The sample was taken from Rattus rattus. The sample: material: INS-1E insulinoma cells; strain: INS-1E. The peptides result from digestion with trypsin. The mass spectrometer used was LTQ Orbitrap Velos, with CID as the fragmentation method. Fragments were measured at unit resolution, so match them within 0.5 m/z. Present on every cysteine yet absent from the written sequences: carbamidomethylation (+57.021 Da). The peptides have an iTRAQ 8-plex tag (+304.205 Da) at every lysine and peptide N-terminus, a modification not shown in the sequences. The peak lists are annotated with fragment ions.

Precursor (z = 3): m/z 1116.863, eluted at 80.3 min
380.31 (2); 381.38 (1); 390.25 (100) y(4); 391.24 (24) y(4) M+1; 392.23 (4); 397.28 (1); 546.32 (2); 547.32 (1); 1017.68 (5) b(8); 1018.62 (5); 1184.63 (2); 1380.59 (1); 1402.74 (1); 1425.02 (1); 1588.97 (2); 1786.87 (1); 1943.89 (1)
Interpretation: AVAGEADVPFYYASGSEFDEM[Oxidation]FVGVGASR, probability 60%
Measured neutral mass: 3347.567 Da